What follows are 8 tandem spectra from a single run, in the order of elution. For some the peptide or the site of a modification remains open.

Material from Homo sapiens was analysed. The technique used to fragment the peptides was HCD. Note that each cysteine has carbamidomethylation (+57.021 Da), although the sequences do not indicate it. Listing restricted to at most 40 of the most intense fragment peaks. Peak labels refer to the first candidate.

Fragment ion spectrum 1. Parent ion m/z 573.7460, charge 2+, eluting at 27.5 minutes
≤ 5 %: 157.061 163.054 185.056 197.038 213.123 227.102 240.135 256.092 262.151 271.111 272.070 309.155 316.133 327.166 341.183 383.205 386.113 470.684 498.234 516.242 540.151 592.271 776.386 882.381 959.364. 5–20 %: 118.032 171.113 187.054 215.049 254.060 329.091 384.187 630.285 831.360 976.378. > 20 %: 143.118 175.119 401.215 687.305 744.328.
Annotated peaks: y1 at 175.119, internal PE at 227.102, b2 at 316.133, y3-H2O at 383.205, y3-NH3 at 384.187, y3 at 401.215, y4-H2O at 498.234, y4 at 516.242, y6 at 630.285, y7 at 687.305, y8 at 744.328, y9 at 831.360
Peptide candidates:
- [Acetyl]-ICSGGGGDPER - 0.99
Matched intensity: 57%
Measured neutral mass: 1145.477 Da

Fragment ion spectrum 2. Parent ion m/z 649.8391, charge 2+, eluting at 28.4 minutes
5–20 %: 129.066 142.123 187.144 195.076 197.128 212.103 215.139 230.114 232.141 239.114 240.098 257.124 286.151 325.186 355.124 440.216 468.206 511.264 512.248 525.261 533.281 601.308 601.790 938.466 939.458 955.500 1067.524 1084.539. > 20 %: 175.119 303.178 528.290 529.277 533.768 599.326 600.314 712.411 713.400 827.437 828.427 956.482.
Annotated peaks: y1 at 175.119, a2 at 187.144, b2-H2O at 197.128, internal TQ-H2O at 212.103, b2 at 215.139, internal TQ at 230.114, internal QQ at 257.124, y2-NH3 at 286.151, y2 at 303.178, b3-H2O at 325.186, y4-NH3 at 511.264, y4 at 528.290, y9-H2O(2+) at 533.768, y5 at 599.326, y6 at 712.411, y7 at 827.437, y8-H2O at 938.466, y8-NH3 at 939.458, y8 at 956.482, y9 at 1084.539
Peptide candidates:
- ITQQ[Deamidated]DLAPQQR - 0.60
- ITQQDLAPQ[Deamidated]QR - 0.35
The site of the modification is ambiguous.
Measured neutral mass: 1297.664 Da

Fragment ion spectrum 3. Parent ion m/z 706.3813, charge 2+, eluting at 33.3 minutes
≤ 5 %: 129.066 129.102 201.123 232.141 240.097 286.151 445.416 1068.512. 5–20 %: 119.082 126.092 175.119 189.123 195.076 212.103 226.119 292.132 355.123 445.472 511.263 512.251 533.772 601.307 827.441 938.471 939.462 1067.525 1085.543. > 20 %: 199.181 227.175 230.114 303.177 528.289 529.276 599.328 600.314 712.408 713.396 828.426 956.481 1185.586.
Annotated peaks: y1 at 175.119, a2 at 199.181, internal TQ-H2O at 212.103, b2 at 227.175, internal TQ at 230.114, y2-NH3 at 286.151, y2 at 303.177, y4-H2O at 511.263, y4-NH3 at 512.251, y4 at 529.276, y9-H2O(2+) at 533.772, y5 at 600.314, y6 at 713.396, y7 at 828.426, y8-H2O at 938.471, y8-NH3 at 939.462, y8 at 956.481, y9-NH3 at 1067.525, y10 at 1185.586
Peptide candidates:
- LITQQDLAPQ[Deamidated]QR - 0.70
- LITQQ[Deamidated]DLAPQQR - 0.25
The site of the modification is ambiguous.
Measured neutral mass: 1410.748 Da

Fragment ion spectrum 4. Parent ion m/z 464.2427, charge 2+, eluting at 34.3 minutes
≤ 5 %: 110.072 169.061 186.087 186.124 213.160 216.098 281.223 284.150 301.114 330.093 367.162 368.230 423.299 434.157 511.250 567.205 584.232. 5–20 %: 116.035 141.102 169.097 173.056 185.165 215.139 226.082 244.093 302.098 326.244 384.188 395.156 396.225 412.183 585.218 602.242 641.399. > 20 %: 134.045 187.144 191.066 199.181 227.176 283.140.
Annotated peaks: y1-H2O at 116.035, y1 at 134.045, internal PA-CO at 141.102, internal PA at 169.097, y2-H2O at 173.056, internal LV-CO at 185.165, internal AN at 186.087, y2 at 191.066, a2 at 199.181, internal LV at 213.160, internal NE-CO at 216.098, internal NE-H2O at 226.082, b2 at 227.176, internal NE at 244.093, internal PAN at 283.140, internal NEG at 301.114, y3-H2O at 302.098, b3 at 326.244, internal PANE at 412.183, b4 at 423.299, y4 at 434.157, y6-H2O at 584.232, y6-NH3 at 585.218, y6 at 602.242
Peptide candidates:
- LLVPANEGD - 0.99
Matched intensity: 78%
Measured neutral mass: 926.471 Da

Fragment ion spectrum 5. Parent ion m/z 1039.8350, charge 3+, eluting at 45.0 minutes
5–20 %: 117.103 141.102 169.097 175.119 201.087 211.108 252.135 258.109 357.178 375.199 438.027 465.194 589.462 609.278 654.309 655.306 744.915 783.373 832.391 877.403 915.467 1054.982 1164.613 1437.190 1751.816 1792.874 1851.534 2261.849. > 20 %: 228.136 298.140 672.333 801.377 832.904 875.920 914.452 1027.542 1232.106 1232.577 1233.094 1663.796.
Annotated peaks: internal PA-CO at 141.102, internal PA at 169.097, y1 at 175.119, internal AE at 201.087, b2-NH3 at 211.108, b2 at 228.136, internal QE at 258.109, internal EPA at 298.140, b3 at 357.178, y3 at 375.199, b6 at 654.309, y6-NH3 at 655.306, y6 at 672.333, y7-H2O at 783.373, y7 at 801.377, y15(2+) at 832.391, y16(2+) at 875.920, y8 at 914.452, y9 at 1027.542, y10 at 1164.613, y23(2+) at 1232.106, y15 at 1663.796
Peptide candidates:
- VQEPAEPTGVNMLSPGESEHLLEPAEAER picked at isotope +1 - 0.90
Matched intensity: 67%
Measured neutral mass: 3116.483 Da (M+1 peak)

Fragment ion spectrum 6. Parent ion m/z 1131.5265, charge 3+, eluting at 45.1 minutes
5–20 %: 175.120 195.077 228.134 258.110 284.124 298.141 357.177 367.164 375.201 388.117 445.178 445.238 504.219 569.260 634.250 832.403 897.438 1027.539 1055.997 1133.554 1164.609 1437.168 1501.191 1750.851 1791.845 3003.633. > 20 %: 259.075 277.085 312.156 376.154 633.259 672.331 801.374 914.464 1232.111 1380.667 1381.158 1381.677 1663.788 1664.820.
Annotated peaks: y1 at 175.120, internal VQ at 228.134, internal QE at 258.110, b2-H2O at 259.075, b2 at 277.085, internal PGE at 284.124, internal EPA at 298.141, b3-CH4SO at 312.156, internal EVQ at 357.177, y3 at 375.201, b3 at 376.154, b4 at 504.219, b5-CH4SO at 569.260, b5 at 633.259, y6 at 672.331, y7 at 801.374, y15(2+) at 832.403, y8-NH3 at 897.438, y8 at 914.464, y9 at 1027.539, y10 at 1164.609, y23(2+) at 1232.111, y12 at 1380.667, y12 iso1 at 1381.677, b28-NH3(2+) at 1501.191, y15 at 1663.788, y16 at 1750.851
Peptide candidates:
- M[Oxidation]EVQEPAEPTGVNMLSPGESEHLLEPAEAER - 0.99
Matched intensity: 79%
Measured neutral mass: 3391.558 Da

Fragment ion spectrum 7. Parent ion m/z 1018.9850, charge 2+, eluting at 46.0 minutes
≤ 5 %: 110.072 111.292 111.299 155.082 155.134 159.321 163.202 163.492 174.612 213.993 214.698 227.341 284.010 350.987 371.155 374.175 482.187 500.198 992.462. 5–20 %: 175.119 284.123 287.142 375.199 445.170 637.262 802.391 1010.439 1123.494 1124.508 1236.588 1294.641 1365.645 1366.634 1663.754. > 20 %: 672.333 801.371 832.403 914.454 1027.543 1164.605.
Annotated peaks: H immonium at 110.072, internal PG at 155.082, y1 at 175.119, internal PGE at 284.123, b2 at 287.142, internal SPGE at 371.155, b3 at 374.175, y3 at 375.199, internal PGESE at 500.198, internal PGESEH at 637.262, y6 at 672.333, y7 at 801.371, y15(2+) at 832.403, y8 at 914.454, b9 at 1010.439, y9 at 1027.543, b10 at 1123.494, y10 at 1164.605, b11 at 1236.588, b12 at 1365.645
Peptide candidates:
- [Acetyl]-MLSPGESEHLLEPAEAER - 0.99
Matched intensity: 79%
Measured neutral mass: 2035.955 Da

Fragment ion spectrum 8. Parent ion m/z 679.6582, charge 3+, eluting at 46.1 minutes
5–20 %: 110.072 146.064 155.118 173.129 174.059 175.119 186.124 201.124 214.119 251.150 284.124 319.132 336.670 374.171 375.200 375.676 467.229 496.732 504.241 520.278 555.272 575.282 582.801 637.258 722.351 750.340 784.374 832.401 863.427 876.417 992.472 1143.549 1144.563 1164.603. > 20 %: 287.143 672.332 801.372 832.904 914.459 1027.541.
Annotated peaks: H immonium at 110.072, a1 at 146.064, internal LS-CO at 173.129, b1 at 174.059, y1 at 175.119, internal LS at 201.124, internal HL at 251.150, internal PGE at 284.124, b2 at 287.143, y6(2+) at 336.670, b3 at 374.171, y3 at 375.200, y4 at 504.241, y15(3+) at 555.272, y5 at 575.282, y10(2+) at 582.801, internal PGESEH at 637.258, y6 at 672.332, y7 at 801.372, y15(2+) at 832.401, y15(2+) iso1 at 832.904, y8 at 914.459, y9 at 1027.541, y10 at 1164.603
Peptide candidates:
- [Acetyl]-MLSPGESEHLLEPAEAER - 0.99
Matched intensity: 76%
Measured neutral mass: 2035.953 Da